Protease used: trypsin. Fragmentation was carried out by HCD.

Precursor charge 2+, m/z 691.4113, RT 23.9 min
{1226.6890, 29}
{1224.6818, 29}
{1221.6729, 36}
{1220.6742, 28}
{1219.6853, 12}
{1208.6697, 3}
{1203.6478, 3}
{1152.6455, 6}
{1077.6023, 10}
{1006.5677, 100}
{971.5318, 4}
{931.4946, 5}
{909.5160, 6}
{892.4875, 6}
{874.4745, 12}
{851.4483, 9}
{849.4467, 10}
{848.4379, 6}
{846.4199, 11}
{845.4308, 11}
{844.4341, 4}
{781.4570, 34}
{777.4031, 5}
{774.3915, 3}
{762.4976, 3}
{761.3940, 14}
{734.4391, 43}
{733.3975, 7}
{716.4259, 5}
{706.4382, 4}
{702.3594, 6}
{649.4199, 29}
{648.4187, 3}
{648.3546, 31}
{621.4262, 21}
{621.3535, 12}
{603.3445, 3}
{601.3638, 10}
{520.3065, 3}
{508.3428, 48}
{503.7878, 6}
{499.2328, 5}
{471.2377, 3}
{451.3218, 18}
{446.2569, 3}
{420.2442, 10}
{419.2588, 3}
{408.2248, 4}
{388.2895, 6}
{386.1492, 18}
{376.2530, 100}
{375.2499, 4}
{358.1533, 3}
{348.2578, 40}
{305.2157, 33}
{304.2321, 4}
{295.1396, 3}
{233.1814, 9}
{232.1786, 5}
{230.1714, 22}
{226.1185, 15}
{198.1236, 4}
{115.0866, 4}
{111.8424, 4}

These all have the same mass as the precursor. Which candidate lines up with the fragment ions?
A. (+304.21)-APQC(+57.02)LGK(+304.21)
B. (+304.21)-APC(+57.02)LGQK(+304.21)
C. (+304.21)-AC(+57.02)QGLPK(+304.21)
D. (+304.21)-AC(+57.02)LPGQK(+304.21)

Answer: A, (+304.21)-APQC(+57.02)LGK(+304.21).

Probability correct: 99%
Marked peaks: 198.1236 int(PQ-CO); 226.1185 int(PQ); 305.2157 tag ion; 348.2578 a1+; 376.2530 b1+; 386.1492 int(PQC(+57.02)); 451.3218 y1+; 499.2328 int(PQC(+57.02)L); 503.7878 y6++; 508.3428 y2+; 601.3638 b3+; 621.4262 y3+; 733.3975 a4+; 761.3940 b4+; 781.4570 y4+; 874.4745 b5+; 892.4875 y5-NH3+; 909.5160 y5+; 931.4946 b6+; 1006.5677 y6+